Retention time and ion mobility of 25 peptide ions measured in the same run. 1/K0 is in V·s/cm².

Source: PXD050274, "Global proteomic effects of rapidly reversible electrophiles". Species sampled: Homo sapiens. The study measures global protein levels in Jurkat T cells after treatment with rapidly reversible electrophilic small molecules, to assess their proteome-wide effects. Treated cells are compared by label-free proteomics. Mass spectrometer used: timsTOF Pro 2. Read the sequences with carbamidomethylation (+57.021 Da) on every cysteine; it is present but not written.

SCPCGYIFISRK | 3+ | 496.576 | 28.8 min | 0.747
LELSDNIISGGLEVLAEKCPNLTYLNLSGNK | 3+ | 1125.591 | 51.1 min | 1.103
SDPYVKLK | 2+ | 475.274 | 20.6 min | 0.820
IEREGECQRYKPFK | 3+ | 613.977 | 17.4 min | 0.819
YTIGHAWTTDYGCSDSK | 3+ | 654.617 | 28.4 min | 0.848
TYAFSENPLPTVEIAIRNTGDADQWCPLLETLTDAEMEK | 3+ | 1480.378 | 55.1 min | 1.248
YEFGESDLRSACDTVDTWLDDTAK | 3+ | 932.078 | 44.1 min | 0.978
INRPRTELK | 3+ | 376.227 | 14.8 min | 0.710
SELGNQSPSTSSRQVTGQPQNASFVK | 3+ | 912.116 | 24.3 min | 0.962
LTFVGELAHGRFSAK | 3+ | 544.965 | 31.8 min | 0.831
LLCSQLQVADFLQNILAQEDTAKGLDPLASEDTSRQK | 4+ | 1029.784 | 51.1 min | 1.159
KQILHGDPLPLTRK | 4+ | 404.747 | 22.9 min | 0.723
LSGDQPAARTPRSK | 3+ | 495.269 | 13.1 min | 0.753
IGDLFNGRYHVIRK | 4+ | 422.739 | 26.2 min | 0.751
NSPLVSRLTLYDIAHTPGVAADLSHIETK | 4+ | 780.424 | 40.5 min | 1.013
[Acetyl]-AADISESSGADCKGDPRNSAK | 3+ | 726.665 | 20.1 min | 0.895
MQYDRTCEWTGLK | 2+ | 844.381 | 28.1 min | 1.033
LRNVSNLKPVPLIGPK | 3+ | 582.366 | 28.7 min | 0.922
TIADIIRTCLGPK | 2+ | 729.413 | 39.1 min | 1.016
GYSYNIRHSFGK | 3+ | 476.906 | 22.9 min | 0.737
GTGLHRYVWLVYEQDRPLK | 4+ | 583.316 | 32.6 min | 0.840
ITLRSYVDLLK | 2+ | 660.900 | 37.8 min | 0.980
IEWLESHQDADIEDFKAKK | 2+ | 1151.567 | 29.9 min | 1.210
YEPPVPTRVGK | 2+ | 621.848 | 23.4 min | 0.893
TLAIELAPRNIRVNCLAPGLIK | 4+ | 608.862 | 39.2 min | 0.927